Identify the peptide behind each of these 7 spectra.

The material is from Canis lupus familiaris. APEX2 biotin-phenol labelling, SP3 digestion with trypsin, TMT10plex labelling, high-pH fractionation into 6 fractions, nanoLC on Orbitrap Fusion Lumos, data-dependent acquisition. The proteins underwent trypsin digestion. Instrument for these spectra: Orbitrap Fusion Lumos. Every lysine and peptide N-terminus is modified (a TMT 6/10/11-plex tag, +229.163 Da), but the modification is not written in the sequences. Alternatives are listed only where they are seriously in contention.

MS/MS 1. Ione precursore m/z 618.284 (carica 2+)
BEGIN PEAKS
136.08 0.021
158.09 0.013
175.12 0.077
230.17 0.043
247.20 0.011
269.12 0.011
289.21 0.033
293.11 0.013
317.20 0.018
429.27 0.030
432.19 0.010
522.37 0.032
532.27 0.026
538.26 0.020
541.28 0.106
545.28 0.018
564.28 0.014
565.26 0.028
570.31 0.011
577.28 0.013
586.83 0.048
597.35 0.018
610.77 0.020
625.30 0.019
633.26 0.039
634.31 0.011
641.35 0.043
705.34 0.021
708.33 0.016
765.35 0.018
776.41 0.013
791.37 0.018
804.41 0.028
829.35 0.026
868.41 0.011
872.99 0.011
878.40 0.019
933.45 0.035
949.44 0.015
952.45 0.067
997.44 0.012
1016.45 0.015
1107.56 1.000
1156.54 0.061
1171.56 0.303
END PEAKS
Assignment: SM[Oxidation]M[Oxidation]SAYER (confidence 0.90)
Mods: oxidation on M2 and oxidation on M3
Explained intensity: 12%
Bond coverage: 4 of 7
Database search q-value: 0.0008
From protein: SON DNA and RNA binding protein (SON, A0A8C0MIG1)
Observed mass: 1234.553 Da
Ions assigned:
BEGIN PEAKS
136.08 0.021 (imm(Y))
158.09 0.013 (y1-NH3)
175.12 0.077 (y1)
230.17 0.043 (cleaved tag)
247.20 0.011 (unknown)
269.12 0.011 (unknown)
289.21 0.033 (a1)
293.11 0.013 (unknown)
317.20 0.018 (b1)
429.27 0.030 (unknown)
432.19 0.010 (unknown)
522.37 0.032 (unknown)
532.27 0.026 (unknown)
538.26 0.020 (y4)
541.28 0.106 (unknown)
545.28 0.018 (unknown)
564.28 0.014 (unknown)
565.26 0.028 (unknown)
570.31 0.011 (unknown)
577.28 0.013 (unknown)
586.83 0.048 (unknown)
597.35 0.018 (unknown)
610.77 0.020 (unknown)
625.30 0.019 (y5)
633.26 0.039 (unknown)
634.31 0.011 (b4-CH4SO)
641.35 0.043 (unknown)
705.34 0.021 (b5-CH4SO)
708.33 0.016 (y6-CH4SO)
765.35 0.018 (unknown)
776.41 0.013 (unknown)
791.37 0.018 (unknown)
804.41 0.028 (unknown)
829.35 0.026 (unknown)
868.41 0.011 (b6-CH4SO)
872.99 0.011 (unknown)
878.40 0.019 (unknown)
933.45 0.035 (unknown)
949.44 0.015 (unknown)
952.45 0.067 (unknown)
997.44 0.012 (unknown)
1016.45 0.015 (unknown)
1107.56 1.000 (unknown)
1156.54 0.061 (unknown)
1171.56 0.303 (unknown)
END PEAKS

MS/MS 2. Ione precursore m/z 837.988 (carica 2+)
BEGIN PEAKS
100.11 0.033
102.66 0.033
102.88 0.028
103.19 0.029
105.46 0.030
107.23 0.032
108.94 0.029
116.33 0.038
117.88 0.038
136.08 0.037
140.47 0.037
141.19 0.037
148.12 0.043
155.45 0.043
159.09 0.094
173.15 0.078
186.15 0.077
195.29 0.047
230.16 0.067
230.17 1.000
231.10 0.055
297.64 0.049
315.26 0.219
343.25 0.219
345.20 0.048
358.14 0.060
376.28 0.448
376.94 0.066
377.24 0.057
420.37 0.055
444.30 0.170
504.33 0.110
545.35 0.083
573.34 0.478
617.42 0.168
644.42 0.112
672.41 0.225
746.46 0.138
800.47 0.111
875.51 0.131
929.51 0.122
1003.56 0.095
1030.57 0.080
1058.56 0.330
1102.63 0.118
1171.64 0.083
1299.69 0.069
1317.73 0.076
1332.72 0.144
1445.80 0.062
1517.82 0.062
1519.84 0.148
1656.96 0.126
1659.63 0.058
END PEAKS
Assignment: LTEVQEELQK (confidence 0.99)
Mods: only the fixed ones
Explained intensity: 73%
Bond coverage: 9 of 9
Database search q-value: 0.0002
From protein: Hook microtubule tethering protein 1 (HOOK1, A0A8C0SW77)
Observed mass: 1673.961 Da
Ions assigned:
BEGIN PEAKS
100.11 0.033 (unknown)
102.66 0.033 (unknown)
102.88 0.028 (unknown)
103.19 0.029 (unknown)
105.46 0.030 (unknown)
107.23 0.032 (unknown)
108.94 0.029 (unknown)
116.33 0.038 (unknown)
117.88 0.038 (unknown)
136.08 0.037 (unknown)
140.47 0.037 (unknown)
141.19 0.037 (unknown)
148.12 0.043 (unknown)
155.45 0.043 (unknown)
159.09 0.094 (unknown)
173.15 0.078 (unknown)
186.15 0.077 (unknown)
195.29 0.047 (unknown)
230.16 0.067 (unknown)
230.17 1.000 (cleaved tag)
231.10 0.055 (int. TE)
297.64 0.049 (unknown)
315.26 0.219 (a1)
343.25 0.219 (b1)
345.20 0.048 (unknown)
358.14 0.060 (unknown)
376.28 0.448 (y1)
376.94 0.066 (unknown)
377.24 0.057 (unknown)
420.37 0.055 (unknown)
444.30 0.170 (b2)
504.33 0.110 (y2)
545.35 0.083 (a3)
573.34 0.478 (b3)
617.42 0.168 (y3)
644.42 0.112 (a4)
672.41 0.225 (b4)
746.46 0.138 (y4)
800.47 0.111 (b5)
875.51 0.131 (y5)
929.51 0.122 (b6)
1003.56 0.095 (y6)
1030.57 0.080 (a7)
1058.56 0.330 (b7)
1102.63 0.118 (y7)
1171.64 0.083 (b8)
1299.69 0.069 (b9)
1317.73 0.076 (unknown)
1332.72 0.144 (y9)
1445.80 0.062 (unknown)
1517.82 0.062 (unknown)
1519.84 0.148 (unknown)
1656.96 0.126 (unknown)
1659.63 0.058 (unknown)
END PEAKS

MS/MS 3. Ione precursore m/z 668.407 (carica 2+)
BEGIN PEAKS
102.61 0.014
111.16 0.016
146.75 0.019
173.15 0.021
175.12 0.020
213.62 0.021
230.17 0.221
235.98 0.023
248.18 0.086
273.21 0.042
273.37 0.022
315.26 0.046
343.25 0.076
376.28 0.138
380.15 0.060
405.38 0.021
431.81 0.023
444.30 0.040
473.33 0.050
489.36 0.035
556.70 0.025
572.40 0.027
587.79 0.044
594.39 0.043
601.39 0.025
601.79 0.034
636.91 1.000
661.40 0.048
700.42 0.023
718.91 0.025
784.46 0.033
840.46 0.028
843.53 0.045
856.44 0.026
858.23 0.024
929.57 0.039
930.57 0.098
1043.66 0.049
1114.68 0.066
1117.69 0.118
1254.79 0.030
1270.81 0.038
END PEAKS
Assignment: LTQQM[Oxidation]IK (confidence 0.90)
Mods: oxidation on M5
Explained intensity: 22%
Bond coverage: 5 of 6
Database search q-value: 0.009
Observed mass: 1334.799 Da
Ions assigned:
BEGIN PEAKS
102.61 0.014 (unknown)
111.16 0.016 (unknown)
146.75 0.019 (unknown)
173.15 0.021 (unknown)
175.12 0.020 (unknown)
213.62 0.021 (unknown)
230.17 0.221 (cleaved tag)
235.98 0.023 (unknown)
248.18 0.086 (unknown)
273.21 0.042 (unknown)
273.37 0.022 (unknown)
315.26 0.046 (a1)
343.25 0.076 (b1)
376.28 0.138 (y1)
380.15 0.060 (unknown)
405.38 0.021 (unknown)
431.81 0.023 (unknown)
444.30 0.040 (b2)
473.33 0.050 (unknown)
489.36 0.035 (y2)
556.70 0.025 (unknown)
572.40 0.027 (y3-CH4SO)
587.79 0.044 (unknown)
594.39 0.043 (unknown)
601.39 0.025 (unknown)
601.79 0.034 (unknown)
636.91 1.000 (unknown)
661.40 0.048 (unknown)
700.42 0.023 (b4)
718.91 0.025 (unknown)
784.46 0.033 (unknown)
840.46 0.028 (unknown)
843.53 0.045 (unknown)
856.44 0.026 (unknown)
858.23 0.024 (unknown)
929.57 0.039 (y6-CH4SO)
930.57 0.098 (unknown)
1043.66 0.049 (unknown)
1114.68 0.066 (unknown)
1117.69 0.118 (unknown)
1254.79 0.030 (unknown)
1270.81 0.038 (unknown)
END PEAKS

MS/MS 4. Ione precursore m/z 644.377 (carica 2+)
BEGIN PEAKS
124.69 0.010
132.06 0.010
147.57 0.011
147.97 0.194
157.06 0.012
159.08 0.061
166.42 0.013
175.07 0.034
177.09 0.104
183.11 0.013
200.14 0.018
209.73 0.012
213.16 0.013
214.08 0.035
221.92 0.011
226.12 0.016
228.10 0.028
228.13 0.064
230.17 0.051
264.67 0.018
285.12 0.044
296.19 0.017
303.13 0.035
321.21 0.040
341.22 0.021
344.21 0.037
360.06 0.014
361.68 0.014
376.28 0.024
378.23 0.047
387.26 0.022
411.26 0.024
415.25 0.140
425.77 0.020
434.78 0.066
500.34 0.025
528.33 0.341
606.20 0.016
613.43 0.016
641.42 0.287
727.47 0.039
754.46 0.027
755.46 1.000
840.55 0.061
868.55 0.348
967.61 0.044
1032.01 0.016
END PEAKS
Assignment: NALLNLVGSSA (confidence 0.99)
Mods: only the fixed ones
Explained intensity: 79%
Bond coverage: 8 of 10
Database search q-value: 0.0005
Observed mass: 1286.739 Da
Ions assigned:
BEGIN PEAKS
124.69 0.010 (unknown)
132.06 0.010 (unknown)
147.57 0.011 (unknown)
147.97 0.194 (unknown)
157.06 0.012 (int. SS-H2O)
159.08 0.061 (y2-H2O)
166.42 0.013 (unknown)
175.07 0.034 (int. SS)
177.09 0.104 (y2)
183.11 0.013 (unknown)
200.14 0.018 (int. LN-CO)
209.73 0.012 (unknown)
213.16 0.013 (int. LV)
214.08 0.035 (unknown)
221.92 0.011 (unknown)
226.12 0.016 (unknown)
228.10 0.028 (unknown)
228.13 0.064 (int. LN)
230.17 0.051 (cleaved tag)
264.67 0.018 (unknown)
285.12 0.044 (unknown)
296.19 0.017 (unknown)
303.13 0.035 (y4-H2O)
321.21 0.040 (unknown)
341.22 0.021 (int. LLN)
344.21 0.037 (b1)
360.06 0.014 (unknown)
361.68 0.014 (unknown)
376.28 0.024 (unknown)
378.23 0.047 (unknown)
387.26 0.022 (a2)
411.26 0.024 (unknown)
415.25 0.140 (b2)
425.77 0.020 (unknown)
434.78 0.066 (unknown)
500.34 0.025 (a3)
528.33 0.341 (b3)
606.20 0.016 (unknown)
613.43 0.016 (a4)
641.42 0.287 (b4)
727.47 0.039 (a5)
754.46 0.027 (unknown)
755.46 1.000 (b5)
840.55 0.061 (a6)
868.55 0.348 (b6)
967.61 0.044 (b7)
1032.01 0.016 (unknown)
END PEAKS

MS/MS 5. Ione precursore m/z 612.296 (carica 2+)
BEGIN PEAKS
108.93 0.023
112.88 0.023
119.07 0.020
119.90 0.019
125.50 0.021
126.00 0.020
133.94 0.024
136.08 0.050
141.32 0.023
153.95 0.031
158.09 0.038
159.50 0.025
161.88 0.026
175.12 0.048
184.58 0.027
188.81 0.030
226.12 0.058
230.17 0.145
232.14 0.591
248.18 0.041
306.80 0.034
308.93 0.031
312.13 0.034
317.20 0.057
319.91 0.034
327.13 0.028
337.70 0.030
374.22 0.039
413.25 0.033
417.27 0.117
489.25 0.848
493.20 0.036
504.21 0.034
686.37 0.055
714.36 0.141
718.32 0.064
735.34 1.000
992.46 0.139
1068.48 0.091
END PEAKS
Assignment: SGDPQYDGR (confidence 0.99)
Mods: only the fixed ones
Explained intensity: 80%
Bond coverage: 6 of 8
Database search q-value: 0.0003
From protein: Lipolysis stimulated lipoprotein receptor (LSR, A0A8C0M5W4)
Observed mass: 1222.577 Da
Ions assigned:
BEGIN PEAKS
108.93 0.023 (unknown)
112.88 0.023 (unknown)
119.07 0.020 (unknown)
119.90 0.019 (unknown)
125.50 0.021 (unknown)
126.00 0.020 (unknown)
133.94 0.024 (unknown)
136.08 0.050 (imm(Y))
141.32 0.023 (unknown)
153.95 0.031 (unknown)
158.09 0.038 (y1-NH3)
159.50 0.025 (unknown)
161.88 0.026 (unknown)
175.12 0.048 (y1)
184.58 0.027 (unknown)
188.81 0.030 (unknown)
226.12 0.058 (int. PQ)
230.17 0.145 (cleaved tag)
232.14 0.591 (y2)
248.18 0.041 (unknown)
306.80 0.034 (unknown)
308.93 0.031 (unknown)
312.13 0.034 (unknown)
317.20 0.057 (b1)
319.91 0.034 (unknown)
327.13 0.028 (unknown)
337.70 0.030 (unknown)
374.22 0.039 (b2)
413.25 0.033 (unknown)
417.27 0.117 (unknown)
489.25 0.848 (b3)
493.20 0.036 (y4-NH3)
504.21 0.034 (int. DPQY)
686.37 0.055 (unknown)
714.36 0.141 (b5)
718.32 0.064 (y6-NH3)
735.34 1.000 (y6)
992.46 0.139 (b7)
1068.48 0.091 (unknown)
END PEAKS

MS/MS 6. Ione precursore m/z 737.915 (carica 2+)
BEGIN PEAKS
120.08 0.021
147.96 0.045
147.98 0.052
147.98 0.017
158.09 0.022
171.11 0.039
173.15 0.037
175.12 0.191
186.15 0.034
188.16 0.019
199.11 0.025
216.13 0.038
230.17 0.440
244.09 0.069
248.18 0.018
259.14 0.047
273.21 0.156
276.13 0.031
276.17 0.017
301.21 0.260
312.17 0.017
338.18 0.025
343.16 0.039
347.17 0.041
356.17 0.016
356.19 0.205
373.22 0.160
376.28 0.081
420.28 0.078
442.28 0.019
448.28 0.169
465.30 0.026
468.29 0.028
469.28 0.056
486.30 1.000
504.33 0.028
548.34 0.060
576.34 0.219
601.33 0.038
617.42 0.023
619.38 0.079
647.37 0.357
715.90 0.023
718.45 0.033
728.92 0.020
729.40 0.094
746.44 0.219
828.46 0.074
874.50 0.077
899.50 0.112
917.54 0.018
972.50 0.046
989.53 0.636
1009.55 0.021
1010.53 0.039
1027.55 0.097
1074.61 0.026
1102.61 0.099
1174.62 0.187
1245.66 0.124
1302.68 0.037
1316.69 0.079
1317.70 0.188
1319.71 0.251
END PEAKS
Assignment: AFQAVQDLPTR (confidence 0.99)
Mods: only the fixed ones
Explained intensity: 82%
Bond coverage: 10 of 10
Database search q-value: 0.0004
From protein: Rho GTPase-activating protein 18 (ARHGAP18, A0A8C0PTZ3)
Observed mass: 1473.815 Da
Ions assigned:
BEGIN PEAKS
120.08 0.021 (imm(F))
147.96 0.045 (unknown)
147.98 0.052 (unknown)
147.98 0.017 (unknown)
158.09 0.022 (y1-NH3)
171.11 0.039 (int. AV)
173.15 0.037 (unknown)
175.12 0.191 (y1)
186.15 0.034 (unknown)
188.16 0.019 (unknown)
199.11 0.025 (int. PT)
216.13 0.038 (unknown)
230.17 0.440 (cleaved tag)
244.09 0.069 (int. QD)
248.18 0.018 (unknown)
259.14 0.047 (y2-NH3)
273.21 0.156 (a1)
276.13 0.031 (int. FQ)
276.17 0.017 (y2)
301.21 0.260 (b1)
312.17 0.017 (unknown)
338.18 0.025 (unknown)
343.16 0.039 (int. VQD)
347.17 0.041 (int. FQA)
356.17 0.016 (unknown)
356.19 0.205 (y3-NH3)
373.22 0.160 (y3)
376.28 0.081 (unknown)
420.28 0.078 (a2)
442.28 0.019 (unknown)
448.28 0.169 (b2)
465.30 0.026 (unknown)
468.29 0.028 (y4-H2O)
469.28 0.056 (y4-NH3)
486.30 1.000 (y4)
504.33 0.028 (unknown)
548.34 0.060 (a3)
576.34 0.219 (b3)
601.33 0.038 (y5)
617.42 0.023 (unknown)
619.38 0.079 (a4)
647.37 0.357 (b4)
715.90 0.023 (unknown)
718.45 0.033 (a5)
728.92 0.020 (unknown)
729.40 0.094 (y6)
746.44 0.219 (b5)
828.46 0.074 (y7)
874.50 0.077 (b6)
899.50 0.112 (y8)
917.54 0.018 (unknown)
972.50 0.046 (b7-NH3)
989.53 0.636 (b7)
1009.55 0.021 (y9-H2O)
1010.53 0.039 (y9-NH3)
1027.55 0.097 (y9)
1074.61 0.026 (a8)
1102.61 0.099 (b8)
1174.62 0.187 (y10)
1245.66 0.124 (unknown)
1302.68 0.037 (unknown)
1316.69 0.079 (unknown)
1317.70 0.188 (unknown)
1319.71 0.251 (unknown)
END PEAKS

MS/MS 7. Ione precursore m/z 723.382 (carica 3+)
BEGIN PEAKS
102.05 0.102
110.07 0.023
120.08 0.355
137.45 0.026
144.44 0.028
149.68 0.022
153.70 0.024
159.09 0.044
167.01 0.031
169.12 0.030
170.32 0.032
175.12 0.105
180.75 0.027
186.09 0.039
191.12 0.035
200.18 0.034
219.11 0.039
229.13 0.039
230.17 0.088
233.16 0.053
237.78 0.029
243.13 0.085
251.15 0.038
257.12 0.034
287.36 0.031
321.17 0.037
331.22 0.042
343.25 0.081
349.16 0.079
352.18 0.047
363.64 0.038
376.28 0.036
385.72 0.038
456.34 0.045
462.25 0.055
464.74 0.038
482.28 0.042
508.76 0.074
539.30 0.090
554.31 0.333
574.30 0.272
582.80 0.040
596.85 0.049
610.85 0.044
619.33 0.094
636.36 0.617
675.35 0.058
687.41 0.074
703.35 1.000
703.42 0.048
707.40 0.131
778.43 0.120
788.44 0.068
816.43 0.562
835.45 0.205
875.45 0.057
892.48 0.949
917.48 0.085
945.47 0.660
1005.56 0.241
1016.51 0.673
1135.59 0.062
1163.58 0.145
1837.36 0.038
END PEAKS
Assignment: TAGDELEAFLGGAAPGGHLR (confidence 0.99)
Mods: only the fixed ones
Explained intensity: 83%
Bond coverage: 15 of 19
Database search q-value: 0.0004
From protein: Rab-like protein 6 (RABL6, A0A8C0YXE5)
Observed mass: 2167.124 Da
Ions assigned:
BEGIN PEAKS
102.05 0.102 (imm(E))
110.07 0.023 (imm(H))
120.08 0.355 (imm(F))
137.45 0.026 (unknown)
144.44 0.028 (unknown)
149.68 0.022 (unknown)
153.70 0.024 (unknown)
159.09 0.044 (unknown)
167.01 0.031 (unknown)
169.12 0.030 (unknown)
170.32 0.032 (unknown)
175.12 0.105 (y1)
180.75 0.027 (unknown)
186.09 0.039 (int. GGA)
191.12 0.035 (int. AF-CO)
200.18 0.034 (unknown)
219.11 0.039 (int. AF)
229.13 0.039 (unknown)
230.17 0.088 (cleaved tag)
233.16 0.053 (unknown)
237.78 0.029 (unknown)
243.13 0.085 (int. EL)
251.15 0.038 (int. HL)
257.12 0.034 (int. GGAA)
287.36 0.031 (unknown)
321.17 0.037 (unknown)
331.22 0.042 (b1)
343.25 0.081 (unknown)
349.16 0.079 (int. PGGH)
352.18 0.047 (unknown)
363.64 0.038 (unknown)
376.28 0.036 (unknown)
385.72 0.038 (unknown)
456.34 0.045 (unknown)
462.25 0.055 (int. PGGHL)
464.74 0.038 (unknown)
482.28 0.042 (y4)
508.76 0.074 (unknown)
539.30 0.090 (y5)
554.31 0.333 (unknown)
574.30 0.272 (b4)
582.80 0.040 (unknown)
596.85 0.049 (unknown)
610.85 0.044 (unknown)
619.33 0.094 (y6-NH3)
636.36 0.617 (y6)
675.35 0.058 (a5)
687.41 0.074 (unknown)
703.35 1.000 (b5)
703.42 0.048 (unknown)
707.40 0.131 (y7)
778.43 0.120 (y8)
788.44 0.068 (a6)
816.43 0.562 (b6)
835.45 0.205 (y9)
875.45 0.057 (y10-NH3)
892.48 0.949 (y10)
917.48 0.085 (a7)
945.47 0.660 (b7)
1005.56 0.241 (y11)
1016.51 0.673 (b8)
1135.59 0.062 (a9)
1163.58 0.145 (b9)
1837.36 0.038 (unknown)
END PEAKS